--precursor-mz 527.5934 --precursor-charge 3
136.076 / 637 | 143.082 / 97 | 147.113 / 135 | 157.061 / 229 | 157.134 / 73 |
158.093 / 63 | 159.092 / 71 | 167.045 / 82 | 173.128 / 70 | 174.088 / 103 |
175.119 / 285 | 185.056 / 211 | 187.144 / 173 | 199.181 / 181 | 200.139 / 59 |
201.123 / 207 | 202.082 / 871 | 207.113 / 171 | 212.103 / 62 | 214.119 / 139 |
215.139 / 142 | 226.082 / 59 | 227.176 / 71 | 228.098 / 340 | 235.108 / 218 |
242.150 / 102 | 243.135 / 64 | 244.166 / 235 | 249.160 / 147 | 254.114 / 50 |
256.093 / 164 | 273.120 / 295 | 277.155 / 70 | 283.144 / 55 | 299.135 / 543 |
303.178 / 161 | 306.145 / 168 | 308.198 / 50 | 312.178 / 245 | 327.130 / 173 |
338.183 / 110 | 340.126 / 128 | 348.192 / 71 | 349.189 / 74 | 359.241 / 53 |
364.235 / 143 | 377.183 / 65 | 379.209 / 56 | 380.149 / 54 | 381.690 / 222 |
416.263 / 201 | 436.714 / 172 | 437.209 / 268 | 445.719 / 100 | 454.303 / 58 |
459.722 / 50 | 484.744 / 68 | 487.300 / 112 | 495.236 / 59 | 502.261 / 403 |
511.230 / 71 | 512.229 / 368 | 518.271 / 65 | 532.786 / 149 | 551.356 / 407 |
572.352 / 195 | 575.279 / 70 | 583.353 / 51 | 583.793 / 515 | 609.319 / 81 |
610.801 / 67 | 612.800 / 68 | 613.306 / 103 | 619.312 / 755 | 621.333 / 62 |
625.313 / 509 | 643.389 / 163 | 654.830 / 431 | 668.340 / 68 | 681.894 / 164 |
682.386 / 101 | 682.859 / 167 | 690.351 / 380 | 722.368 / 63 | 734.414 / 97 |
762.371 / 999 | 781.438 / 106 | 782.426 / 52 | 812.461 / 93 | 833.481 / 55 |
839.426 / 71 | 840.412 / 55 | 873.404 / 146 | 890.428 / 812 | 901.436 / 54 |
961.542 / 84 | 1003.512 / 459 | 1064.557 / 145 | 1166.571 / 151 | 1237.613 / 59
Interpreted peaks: 175.119 [y1], 338.183 [y2], 512.229 [y3], 625.313 [y4], 762.371 [y5], 381.690 [y5++], 890.428 [y6], 445.719 [y6++], 1003.512 [y7], 502.261 [y7++], 1166.571 [y8], 583.793 [y8++], 1237.613 [y9], 619.312 [y9++], 654.830 [y10++], 690.351 [y11++], 202.082 [b2], 273.120 [b3], 158.093 [y1-NH3], 873.404 [y6-NH3], 437.209 [y6-NH3++], 575.279 [y8-NH3++], 610.801 [y9-NH3++], 185.056 [b2-NH3], 256.093 [b3-NH3], 327.130 [b4-NH3], 174.088 [a2], 143.082 [AA internal], 207.113 [AY-CO internal], 214.119 [AAA internal], 235.108 [AY internal], 242.150 [LQ internal], 249.160 [YL-CO internal], 277.155 [YL internal], 306.145 [AAY internal], 348.192 [AYL internal], 377.183 [AAAY internal], 379.209 [LQH internal], 136.076 [imm(Y)]
Candidate: SNAAAYLQHLC[+71.0371]YR (90%)
Error: +1.2 ppm
Intensity explained: 60%
Bonds covered: 11 of 12
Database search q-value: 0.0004
Protein match: Catenin delta-1 (CTNND1, O60716)
Position in protein: 384-396
Organism: Homo sapiens
Precursor neutral mass: 1579.758 Da
Stretches of unproven order: S1-N2

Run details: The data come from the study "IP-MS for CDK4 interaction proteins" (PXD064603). Material from Homo sapiens was analysed. Experimental condition: strain: HEK-293T; material: cells; genotype: Flag empty vector; treatment: anti-Flag immunoprecipitation; time: 48 h after transfection; extract: Flag M2-agarose pull-down, SDS-PAGE. The protein sample was treated with trypsin for digestion. Mass spectrometer Orbitrap Fusion Lumos, fragmentation HCD.